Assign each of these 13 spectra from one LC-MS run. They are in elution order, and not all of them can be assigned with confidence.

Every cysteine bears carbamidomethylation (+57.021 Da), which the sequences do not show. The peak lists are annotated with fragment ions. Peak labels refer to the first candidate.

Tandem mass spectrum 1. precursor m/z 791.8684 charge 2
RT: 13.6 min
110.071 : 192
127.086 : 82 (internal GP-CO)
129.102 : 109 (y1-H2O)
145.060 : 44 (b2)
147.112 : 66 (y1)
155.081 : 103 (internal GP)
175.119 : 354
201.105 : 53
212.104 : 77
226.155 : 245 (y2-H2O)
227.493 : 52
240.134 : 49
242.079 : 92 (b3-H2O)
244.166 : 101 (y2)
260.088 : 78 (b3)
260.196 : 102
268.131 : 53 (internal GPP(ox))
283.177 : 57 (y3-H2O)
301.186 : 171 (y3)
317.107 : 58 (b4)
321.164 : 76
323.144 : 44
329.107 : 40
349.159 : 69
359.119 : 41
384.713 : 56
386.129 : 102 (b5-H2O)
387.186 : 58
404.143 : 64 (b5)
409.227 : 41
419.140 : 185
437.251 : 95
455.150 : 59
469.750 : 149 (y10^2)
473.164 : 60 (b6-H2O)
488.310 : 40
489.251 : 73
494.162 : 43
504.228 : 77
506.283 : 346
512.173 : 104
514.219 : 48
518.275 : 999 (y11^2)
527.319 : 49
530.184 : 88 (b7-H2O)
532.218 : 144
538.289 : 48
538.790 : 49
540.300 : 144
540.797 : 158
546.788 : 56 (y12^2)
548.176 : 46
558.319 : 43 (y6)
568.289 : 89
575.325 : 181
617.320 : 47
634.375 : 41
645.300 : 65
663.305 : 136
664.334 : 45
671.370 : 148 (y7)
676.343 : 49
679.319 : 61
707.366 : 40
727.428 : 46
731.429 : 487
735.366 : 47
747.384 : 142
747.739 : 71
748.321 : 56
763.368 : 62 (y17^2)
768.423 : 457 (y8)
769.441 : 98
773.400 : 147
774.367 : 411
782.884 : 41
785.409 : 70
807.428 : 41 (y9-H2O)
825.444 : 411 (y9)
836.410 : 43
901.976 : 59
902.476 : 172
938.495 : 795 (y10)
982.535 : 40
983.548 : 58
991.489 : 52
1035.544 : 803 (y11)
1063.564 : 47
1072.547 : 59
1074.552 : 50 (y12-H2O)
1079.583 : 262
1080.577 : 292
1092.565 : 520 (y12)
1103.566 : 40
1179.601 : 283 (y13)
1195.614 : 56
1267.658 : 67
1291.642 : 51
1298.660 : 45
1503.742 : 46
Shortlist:
  GSDGSSGPP(ox)GPP(ox)GSIGPK 90%
Protein: Collagen alpha-1(VII) chain (COL7A1, A0AAA9TK71)
Residues: 2703-2720
Order not shown by the fragments: G13-I15

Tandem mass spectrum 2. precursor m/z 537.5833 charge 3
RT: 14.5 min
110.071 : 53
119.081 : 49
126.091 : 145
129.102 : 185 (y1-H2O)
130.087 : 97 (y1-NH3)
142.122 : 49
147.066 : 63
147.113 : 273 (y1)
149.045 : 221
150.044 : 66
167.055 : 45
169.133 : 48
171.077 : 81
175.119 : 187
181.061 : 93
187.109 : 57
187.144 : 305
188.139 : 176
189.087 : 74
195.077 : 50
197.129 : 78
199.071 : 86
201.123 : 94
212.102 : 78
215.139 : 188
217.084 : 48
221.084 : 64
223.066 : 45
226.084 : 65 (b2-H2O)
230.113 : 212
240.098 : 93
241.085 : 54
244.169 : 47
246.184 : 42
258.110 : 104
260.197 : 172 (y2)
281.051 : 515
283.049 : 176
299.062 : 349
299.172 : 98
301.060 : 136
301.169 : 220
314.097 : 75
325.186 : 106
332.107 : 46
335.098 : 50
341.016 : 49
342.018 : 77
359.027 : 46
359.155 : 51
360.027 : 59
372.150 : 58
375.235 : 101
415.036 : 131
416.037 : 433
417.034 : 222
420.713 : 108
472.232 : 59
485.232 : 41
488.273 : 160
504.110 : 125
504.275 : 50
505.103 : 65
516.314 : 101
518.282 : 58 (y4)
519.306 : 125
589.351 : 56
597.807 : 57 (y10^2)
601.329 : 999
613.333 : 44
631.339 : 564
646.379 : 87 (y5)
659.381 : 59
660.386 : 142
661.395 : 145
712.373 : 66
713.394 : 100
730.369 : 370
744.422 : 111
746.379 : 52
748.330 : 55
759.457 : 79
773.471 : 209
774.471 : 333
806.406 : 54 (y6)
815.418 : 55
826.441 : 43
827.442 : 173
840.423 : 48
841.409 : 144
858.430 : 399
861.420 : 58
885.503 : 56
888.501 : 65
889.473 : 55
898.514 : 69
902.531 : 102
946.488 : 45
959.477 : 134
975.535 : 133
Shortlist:
  ENGDSTSLCKEELK as its M+1 isotope 85%
Protein: Repetin (RPTN, A0A3Q1M4I0)
Residues: 21-34
Order not shown by the fragments: E1-D4, S5-L8

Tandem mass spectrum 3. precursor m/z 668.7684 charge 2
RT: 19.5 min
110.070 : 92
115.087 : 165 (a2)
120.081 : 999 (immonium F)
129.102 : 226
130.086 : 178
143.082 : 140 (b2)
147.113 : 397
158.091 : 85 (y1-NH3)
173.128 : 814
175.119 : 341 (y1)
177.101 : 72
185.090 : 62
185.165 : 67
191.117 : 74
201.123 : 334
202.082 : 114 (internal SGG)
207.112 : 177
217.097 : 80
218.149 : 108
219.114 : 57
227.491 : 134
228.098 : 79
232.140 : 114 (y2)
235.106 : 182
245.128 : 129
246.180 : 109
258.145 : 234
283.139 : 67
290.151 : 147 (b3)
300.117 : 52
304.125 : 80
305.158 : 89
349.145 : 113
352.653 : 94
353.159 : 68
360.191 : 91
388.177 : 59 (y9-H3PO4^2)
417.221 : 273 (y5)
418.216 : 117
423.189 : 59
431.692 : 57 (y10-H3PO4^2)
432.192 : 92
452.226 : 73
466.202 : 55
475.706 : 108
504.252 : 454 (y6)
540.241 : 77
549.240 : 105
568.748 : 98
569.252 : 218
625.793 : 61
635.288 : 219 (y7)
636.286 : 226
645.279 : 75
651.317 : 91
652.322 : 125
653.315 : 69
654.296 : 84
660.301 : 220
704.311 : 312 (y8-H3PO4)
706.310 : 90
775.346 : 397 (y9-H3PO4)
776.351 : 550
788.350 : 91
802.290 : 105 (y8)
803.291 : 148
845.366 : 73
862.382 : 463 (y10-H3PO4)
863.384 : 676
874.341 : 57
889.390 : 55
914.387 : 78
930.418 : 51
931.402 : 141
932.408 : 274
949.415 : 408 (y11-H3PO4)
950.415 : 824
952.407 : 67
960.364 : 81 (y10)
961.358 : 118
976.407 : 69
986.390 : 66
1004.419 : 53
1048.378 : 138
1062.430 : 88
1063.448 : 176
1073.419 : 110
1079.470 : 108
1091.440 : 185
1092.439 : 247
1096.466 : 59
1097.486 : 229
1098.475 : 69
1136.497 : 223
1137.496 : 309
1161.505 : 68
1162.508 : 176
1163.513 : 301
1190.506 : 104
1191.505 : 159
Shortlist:
  AAFSSAS(ph)MSGGAGR 99%
Protein: KRT4 protein (KRT4, A4IFP2)
Residues: 28-41
Order not shown by the fragments: S5-A6, G10-A12

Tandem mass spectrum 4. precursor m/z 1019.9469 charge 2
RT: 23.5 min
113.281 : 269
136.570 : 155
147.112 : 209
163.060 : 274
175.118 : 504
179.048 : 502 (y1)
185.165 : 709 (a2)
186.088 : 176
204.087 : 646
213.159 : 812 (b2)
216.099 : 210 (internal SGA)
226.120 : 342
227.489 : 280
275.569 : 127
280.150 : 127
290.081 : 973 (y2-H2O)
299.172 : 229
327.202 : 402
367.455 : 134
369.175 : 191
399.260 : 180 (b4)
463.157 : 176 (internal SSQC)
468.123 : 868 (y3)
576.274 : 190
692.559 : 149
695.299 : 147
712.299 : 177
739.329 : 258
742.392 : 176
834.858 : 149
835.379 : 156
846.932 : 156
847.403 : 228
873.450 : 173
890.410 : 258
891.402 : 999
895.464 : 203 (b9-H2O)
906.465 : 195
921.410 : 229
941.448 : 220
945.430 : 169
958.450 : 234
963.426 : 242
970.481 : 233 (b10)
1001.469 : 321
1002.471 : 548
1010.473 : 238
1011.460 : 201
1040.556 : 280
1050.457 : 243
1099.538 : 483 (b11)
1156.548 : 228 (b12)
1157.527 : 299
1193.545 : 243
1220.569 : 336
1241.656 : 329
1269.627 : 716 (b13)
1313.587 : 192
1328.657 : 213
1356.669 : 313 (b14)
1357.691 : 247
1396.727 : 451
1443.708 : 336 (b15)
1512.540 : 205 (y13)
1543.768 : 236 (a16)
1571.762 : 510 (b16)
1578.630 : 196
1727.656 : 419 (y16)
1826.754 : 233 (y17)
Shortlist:
  LVVSGADRDGEGLSSQCEC 99%
Protein: Desmoglein 3 (DSG3, E1BM91)
Residues: 234-252
Order not shown by the fragments: L1-V2, G5-A6, D7-G10, C17-E18

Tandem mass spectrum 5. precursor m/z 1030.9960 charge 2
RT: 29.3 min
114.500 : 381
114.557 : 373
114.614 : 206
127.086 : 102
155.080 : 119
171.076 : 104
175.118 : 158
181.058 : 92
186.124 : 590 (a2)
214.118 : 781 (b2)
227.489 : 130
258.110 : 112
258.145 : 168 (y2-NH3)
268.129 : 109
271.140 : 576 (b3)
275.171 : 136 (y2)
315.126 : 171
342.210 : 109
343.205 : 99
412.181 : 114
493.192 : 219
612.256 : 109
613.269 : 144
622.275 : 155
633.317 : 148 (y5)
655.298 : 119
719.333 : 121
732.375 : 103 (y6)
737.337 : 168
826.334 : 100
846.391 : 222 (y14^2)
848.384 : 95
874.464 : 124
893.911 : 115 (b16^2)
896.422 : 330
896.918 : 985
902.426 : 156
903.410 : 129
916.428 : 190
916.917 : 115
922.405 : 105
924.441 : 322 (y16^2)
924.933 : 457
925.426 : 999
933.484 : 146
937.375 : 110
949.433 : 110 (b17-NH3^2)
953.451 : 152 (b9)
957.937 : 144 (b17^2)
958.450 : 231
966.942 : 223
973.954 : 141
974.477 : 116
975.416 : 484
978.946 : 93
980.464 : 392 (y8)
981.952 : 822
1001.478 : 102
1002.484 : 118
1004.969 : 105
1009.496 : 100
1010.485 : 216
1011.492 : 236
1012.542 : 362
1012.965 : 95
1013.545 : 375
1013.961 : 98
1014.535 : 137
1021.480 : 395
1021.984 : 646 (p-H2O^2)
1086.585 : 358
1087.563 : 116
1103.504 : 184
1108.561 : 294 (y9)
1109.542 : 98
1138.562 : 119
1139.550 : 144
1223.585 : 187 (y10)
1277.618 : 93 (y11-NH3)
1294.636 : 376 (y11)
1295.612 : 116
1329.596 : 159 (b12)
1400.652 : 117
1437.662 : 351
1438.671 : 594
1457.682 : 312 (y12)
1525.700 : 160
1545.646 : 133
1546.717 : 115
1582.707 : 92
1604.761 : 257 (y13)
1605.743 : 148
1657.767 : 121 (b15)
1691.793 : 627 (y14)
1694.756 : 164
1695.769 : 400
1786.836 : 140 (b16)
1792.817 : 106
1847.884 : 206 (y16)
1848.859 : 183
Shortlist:
  NVGVSFYADKPEVTQEQK, carrying a sodium ion in place of a proton (+21.982 Da) at an undetermined site 90%

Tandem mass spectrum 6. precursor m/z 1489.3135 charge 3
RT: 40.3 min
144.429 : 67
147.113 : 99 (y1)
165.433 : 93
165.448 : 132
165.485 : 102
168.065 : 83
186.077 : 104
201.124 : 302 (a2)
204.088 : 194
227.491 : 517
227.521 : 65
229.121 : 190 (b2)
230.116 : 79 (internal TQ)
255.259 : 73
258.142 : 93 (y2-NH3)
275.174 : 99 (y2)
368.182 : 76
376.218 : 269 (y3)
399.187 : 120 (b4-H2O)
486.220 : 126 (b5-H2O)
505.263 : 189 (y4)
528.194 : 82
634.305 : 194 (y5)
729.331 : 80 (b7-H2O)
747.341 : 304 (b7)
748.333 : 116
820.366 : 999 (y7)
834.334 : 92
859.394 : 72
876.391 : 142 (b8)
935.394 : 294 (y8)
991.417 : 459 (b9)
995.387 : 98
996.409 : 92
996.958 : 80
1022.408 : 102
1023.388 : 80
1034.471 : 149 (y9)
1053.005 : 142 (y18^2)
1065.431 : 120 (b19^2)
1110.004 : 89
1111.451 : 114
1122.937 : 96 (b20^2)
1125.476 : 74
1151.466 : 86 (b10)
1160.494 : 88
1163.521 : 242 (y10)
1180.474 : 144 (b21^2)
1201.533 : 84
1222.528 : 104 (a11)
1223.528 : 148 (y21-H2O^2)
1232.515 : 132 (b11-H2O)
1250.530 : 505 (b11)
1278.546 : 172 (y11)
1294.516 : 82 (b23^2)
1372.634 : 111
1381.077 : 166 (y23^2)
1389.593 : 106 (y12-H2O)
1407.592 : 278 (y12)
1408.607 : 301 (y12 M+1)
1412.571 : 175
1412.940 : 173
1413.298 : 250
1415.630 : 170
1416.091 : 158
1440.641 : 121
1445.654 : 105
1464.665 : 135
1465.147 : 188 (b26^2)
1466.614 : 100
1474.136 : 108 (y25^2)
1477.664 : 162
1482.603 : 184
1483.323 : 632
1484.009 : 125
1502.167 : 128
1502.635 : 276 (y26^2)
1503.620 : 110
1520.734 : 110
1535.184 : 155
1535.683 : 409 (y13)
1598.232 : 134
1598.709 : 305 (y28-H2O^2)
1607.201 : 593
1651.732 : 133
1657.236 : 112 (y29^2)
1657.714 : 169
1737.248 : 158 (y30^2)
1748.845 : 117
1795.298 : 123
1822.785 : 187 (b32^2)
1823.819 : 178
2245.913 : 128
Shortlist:
  DISTSKDEDCVPLGGECHEDDIN(deam)ELVKEDEVDGEEETQK as its M+2 isotope 85%
  DISTSKDEDCVPLGGECHEDDINELVKEDEVDGEEETQK as its M+3 isotope 5%
Either deamidation, or the instrument picked a heavier isotope.
Protein: Craniofacial development protein 2 (CFDP2, O02751)
Residues: 8-46
Order not shown by the fragments: D1-I2, S3-D7, P12-L13, G15-E16, C17-E19, I22-N23, E24-V26, G33-E34

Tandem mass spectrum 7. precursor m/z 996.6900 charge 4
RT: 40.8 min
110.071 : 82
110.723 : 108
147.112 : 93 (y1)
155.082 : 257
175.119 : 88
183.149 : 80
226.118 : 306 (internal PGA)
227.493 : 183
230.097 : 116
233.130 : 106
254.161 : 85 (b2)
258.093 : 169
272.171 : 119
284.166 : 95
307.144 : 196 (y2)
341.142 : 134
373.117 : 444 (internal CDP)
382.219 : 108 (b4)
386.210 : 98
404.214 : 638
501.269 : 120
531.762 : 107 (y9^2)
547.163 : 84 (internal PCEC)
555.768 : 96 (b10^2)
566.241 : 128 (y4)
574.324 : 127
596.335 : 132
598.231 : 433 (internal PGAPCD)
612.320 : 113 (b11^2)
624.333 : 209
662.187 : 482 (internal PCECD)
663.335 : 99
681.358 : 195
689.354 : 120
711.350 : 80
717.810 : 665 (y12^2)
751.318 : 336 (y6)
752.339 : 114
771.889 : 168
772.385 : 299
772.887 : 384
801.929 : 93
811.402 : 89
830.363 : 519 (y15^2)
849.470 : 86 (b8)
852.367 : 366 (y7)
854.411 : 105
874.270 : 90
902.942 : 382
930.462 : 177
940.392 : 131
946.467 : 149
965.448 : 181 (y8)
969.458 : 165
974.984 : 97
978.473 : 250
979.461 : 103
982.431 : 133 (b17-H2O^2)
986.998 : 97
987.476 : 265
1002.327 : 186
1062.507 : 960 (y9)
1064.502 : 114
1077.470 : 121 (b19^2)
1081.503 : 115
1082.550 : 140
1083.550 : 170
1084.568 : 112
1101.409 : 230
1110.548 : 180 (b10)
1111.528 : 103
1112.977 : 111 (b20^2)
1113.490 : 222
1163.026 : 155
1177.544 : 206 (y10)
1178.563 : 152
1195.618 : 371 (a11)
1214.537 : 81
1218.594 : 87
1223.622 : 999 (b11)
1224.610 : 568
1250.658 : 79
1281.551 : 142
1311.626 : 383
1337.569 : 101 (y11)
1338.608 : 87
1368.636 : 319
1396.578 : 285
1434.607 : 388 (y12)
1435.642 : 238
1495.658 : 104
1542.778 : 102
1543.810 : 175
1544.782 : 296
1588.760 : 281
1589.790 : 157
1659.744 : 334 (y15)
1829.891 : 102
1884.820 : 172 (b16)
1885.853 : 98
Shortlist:
  RPGAPIQETCIPCECDPDGAVPGAPCDPLTGQCVCK as its M+1 isotope 99%
Protein: Laminin subunit beta 3 (LAMB3, F1MMK1)
Residues: 367-402
Order not shown by the fragments: R1-P2, G3-A4, P5-E8, T9-C10, P12-D16, P17-G19, P22-A24, G31-Q32, C33-V34

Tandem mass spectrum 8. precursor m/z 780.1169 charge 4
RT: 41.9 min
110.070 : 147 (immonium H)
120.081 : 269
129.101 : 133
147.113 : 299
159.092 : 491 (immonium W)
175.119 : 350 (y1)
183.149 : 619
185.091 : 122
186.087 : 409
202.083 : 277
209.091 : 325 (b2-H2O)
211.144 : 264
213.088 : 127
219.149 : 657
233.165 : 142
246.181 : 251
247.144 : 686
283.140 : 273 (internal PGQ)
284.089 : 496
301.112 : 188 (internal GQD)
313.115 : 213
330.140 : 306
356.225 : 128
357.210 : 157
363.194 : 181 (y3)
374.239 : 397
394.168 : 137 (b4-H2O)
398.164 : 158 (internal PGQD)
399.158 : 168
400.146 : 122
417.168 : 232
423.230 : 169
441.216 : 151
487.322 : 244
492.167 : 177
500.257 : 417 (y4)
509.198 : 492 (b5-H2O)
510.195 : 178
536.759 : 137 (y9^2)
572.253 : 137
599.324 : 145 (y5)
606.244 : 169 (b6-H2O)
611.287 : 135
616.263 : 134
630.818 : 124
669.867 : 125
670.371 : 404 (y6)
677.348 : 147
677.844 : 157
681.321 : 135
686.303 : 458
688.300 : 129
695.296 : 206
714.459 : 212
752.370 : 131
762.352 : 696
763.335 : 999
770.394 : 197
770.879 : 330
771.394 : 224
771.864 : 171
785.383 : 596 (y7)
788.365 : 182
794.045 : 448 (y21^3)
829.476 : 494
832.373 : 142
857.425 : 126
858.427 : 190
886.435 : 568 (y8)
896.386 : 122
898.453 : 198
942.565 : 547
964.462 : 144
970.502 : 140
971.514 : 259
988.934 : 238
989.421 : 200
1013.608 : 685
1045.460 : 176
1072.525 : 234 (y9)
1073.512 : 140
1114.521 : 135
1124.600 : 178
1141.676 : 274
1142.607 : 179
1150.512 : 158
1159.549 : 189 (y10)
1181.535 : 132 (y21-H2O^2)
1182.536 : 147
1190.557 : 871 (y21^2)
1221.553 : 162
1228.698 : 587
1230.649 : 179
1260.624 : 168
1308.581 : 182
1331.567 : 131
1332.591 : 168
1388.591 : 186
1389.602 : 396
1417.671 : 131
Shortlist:
  EPGQDPLPSWRPQPDGEASWTDAVHSTR as its M+1 isotope 90%
Protein: Tankyrase 1 binding protein 1 (TNKS1BP1, A0A3Q1N4H7)
Residues: 1555-1582
Order not shown by the fragments: E1-L7, P8-A18, S26-T27

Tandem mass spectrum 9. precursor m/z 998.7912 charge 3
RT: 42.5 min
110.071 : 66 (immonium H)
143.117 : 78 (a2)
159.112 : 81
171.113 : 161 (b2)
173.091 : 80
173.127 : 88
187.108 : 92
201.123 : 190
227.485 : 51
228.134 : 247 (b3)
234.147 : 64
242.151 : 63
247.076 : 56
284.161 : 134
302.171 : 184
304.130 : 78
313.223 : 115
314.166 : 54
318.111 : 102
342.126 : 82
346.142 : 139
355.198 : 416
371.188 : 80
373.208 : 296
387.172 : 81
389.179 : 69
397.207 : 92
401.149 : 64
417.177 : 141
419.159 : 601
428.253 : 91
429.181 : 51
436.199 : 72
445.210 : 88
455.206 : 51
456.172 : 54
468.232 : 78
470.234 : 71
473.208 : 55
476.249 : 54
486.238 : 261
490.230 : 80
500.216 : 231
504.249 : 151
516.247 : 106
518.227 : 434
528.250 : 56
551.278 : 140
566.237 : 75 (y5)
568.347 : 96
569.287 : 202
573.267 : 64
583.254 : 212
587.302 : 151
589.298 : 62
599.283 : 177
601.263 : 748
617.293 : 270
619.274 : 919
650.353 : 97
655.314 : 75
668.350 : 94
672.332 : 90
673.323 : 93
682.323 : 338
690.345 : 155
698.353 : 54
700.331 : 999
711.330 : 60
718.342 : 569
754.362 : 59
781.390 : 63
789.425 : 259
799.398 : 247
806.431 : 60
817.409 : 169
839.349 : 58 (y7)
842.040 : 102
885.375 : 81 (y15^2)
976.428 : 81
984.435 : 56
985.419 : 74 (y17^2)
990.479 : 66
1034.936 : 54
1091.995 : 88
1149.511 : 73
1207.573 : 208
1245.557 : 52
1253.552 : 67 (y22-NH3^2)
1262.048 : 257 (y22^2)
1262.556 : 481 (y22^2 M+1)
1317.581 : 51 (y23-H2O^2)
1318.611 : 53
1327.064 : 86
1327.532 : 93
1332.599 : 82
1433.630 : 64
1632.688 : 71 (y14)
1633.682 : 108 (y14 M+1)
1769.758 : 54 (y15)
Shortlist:
  VAGLEPEDLVEAHGTFYTSHCISSGCR as its M+2 isotope 90%
Protein: NAD-dependent protein deacetylase sirtuin-2 (SIRT2, F6QK60)
Residues: 242-268
Order not shown by the fragments: V1-A2, L4-E5, P6-V10, E11-A12, G14-H20, C21-I22, S23-R27

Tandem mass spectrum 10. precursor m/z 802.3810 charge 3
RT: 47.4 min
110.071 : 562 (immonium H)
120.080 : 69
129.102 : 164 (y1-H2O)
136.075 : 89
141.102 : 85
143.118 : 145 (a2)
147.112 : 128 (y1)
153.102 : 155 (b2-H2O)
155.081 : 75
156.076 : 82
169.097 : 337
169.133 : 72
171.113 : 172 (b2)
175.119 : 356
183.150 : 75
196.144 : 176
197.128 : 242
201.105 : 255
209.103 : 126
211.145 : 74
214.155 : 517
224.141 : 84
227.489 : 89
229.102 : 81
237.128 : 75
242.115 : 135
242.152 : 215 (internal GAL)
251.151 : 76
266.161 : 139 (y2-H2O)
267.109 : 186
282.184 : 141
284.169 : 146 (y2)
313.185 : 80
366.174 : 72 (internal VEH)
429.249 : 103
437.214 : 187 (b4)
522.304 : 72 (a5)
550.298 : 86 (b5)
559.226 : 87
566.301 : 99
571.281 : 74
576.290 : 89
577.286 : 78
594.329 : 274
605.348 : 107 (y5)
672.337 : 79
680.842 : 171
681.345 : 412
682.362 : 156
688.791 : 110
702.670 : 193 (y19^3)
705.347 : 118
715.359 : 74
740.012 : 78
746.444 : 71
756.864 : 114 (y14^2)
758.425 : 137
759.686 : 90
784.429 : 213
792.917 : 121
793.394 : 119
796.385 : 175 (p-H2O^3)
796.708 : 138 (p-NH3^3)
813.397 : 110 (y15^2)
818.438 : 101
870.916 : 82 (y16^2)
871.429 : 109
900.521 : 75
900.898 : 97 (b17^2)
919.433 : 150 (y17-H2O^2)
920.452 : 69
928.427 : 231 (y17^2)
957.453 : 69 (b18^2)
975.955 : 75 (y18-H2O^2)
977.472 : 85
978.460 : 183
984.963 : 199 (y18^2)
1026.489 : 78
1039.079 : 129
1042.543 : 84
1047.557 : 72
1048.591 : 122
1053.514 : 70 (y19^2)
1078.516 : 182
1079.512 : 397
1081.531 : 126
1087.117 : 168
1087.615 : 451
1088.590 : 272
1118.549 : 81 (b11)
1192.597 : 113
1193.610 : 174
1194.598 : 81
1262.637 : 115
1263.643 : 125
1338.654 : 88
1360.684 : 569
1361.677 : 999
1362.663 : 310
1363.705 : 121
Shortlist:
  AVEHLDDLPGALSELSDLHAHK with a calcium ion in place of two protons (+37.947 Da); the site is not settled 90%

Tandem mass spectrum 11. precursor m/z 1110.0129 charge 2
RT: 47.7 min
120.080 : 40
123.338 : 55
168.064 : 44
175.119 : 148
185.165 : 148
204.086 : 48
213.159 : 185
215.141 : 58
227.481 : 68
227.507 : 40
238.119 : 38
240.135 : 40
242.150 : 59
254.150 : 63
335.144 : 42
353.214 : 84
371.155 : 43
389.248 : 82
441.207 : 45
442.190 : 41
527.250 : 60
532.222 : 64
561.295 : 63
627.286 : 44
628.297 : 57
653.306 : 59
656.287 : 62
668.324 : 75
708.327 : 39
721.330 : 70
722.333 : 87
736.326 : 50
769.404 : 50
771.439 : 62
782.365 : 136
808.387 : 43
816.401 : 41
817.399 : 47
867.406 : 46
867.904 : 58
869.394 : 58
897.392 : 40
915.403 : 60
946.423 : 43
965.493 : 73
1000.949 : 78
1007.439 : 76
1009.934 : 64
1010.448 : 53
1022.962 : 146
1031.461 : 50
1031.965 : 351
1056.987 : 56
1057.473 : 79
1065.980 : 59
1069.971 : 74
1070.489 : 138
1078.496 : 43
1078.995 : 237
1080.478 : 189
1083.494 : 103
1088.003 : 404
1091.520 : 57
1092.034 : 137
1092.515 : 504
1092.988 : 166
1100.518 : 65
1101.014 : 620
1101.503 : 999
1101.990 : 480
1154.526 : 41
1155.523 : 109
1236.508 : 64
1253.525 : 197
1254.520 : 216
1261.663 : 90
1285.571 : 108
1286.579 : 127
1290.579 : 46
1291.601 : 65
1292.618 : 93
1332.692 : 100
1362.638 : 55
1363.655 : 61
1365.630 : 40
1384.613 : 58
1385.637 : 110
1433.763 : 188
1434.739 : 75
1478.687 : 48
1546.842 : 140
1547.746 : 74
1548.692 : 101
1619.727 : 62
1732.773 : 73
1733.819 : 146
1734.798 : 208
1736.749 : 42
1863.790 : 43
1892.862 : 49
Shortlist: unidentified

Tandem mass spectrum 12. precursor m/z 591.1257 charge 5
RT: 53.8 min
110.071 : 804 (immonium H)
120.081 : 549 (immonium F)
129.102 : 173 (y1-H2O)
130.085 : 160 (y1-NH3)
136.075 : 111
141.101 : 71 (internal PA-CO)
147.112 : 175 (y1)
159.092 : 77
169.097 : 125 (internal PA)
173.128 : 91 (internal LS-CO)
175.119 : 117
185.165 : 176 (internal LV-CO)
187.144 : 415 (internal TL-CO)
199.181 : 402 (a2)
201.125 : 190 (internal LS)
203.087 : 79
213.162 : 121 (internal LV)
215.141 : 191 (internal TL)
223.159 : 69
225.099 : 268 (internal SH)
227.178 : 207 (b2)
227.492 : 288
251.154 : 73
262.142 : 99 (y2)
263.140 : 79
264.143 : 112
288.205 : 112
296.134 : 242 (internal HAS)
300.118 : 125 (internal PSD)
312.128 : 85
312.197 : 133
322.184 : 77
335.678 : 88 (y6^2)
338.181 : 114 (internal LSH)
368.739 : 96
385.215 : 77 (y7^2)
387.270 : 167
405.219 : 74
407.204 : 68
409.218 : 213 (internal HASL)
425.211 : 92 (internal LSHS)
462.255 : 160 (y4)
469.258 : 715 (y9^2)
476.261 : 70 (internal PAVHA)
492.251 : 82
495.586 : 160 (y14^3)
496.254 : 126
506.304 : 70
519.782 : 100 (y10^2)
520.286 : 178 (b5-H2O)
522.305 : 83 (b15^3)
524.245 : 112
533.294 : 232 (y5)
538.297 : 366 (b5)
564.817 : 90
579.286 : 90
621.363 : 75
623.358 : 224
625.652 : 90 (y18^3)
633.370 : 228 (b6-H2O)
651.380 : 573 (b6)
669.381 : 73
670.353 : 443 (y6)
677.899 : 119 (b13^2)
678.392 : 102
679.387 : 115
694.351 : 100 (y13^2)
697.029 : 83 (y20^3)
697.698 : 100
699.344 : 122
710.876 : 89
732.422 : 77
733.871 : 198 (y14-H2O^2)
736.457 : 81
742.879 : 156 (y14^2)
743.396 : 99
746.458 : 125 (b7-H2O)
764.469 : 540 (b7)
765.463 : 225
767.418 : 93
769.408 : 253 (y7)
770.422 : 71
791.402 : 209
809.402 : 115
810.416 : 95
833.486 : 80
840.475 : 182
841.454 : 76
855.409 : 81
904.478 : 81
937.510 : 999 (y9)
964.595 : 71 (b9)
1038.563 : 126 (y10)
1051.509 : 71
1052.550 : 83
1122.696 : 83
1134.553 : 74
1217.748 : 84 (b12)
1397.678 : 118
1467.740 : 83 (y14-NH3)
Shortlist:
  LLSHSLLVTLAS(-h2o)HLPSDFTPAVHASLDK 70%
  LLSHSLLVT(-h2o)LASHLPSDFTPAVHASLDK 10%
These differ only in where the modification sits.

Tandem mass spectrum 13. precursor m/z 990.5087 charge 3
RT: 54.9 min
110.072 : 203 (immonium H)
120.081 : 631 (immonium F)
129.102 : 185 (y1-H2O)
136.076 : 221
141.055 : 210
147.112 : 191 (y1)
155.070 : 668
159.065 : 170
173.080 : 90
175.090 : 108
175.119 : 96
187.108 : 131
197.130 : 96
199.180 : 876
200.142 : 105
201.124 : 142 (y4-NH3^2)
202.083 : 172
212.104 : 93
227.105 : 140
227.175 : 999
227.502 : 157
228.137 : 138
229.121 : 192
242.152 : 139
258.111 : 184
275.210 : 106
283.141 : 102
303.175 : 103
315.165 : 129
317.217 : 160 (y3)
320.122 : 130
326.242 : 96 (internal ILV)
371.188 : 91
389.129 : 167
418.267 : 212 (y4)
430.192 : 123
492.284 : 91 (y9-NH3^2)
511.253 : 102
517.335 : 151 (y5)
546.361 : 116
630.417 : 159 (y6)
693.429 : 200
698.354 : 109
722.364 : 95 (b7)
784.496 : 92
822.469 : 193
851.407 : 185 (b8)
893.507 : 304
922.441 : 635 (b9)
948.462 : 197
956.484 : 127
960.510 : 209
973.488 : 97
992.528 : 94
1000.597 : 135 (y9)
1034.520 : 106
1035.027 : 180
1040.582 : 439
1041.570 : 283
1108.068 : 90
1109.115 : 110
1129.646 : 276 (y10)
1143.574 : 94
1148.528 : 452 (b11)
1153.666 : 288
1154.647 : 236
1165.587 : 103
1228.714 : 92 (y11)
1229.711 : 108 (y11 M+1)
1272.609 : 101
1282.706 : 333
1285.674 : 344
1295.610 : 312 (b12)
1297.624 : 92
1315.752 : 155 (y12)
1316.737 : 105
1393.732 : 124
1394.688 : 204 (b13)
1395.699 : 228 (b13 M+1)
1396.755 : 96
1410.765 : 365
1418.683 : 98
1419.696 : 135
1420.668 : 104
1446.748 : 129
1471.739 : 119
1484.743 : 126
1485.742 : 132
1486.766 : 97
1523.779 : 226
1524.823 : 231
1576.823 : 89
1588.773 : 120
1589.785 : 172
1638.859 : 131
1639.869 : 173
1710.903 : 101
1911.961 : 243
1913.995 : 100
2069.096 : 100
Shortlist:
  Q(-nh3)FAAIHAEAPEFVEMSVEQEILVTGIK 65%

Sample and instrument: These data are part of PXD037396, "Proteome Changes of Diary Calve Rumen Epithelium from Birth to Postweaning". The biological material was derived from Bos taurus. Experimental condition: strain: Holstein; material: rumen epithelium. Cleaved with trypsin. The fragmentation method was HCD, and the measurements were made on Q Exactive HF.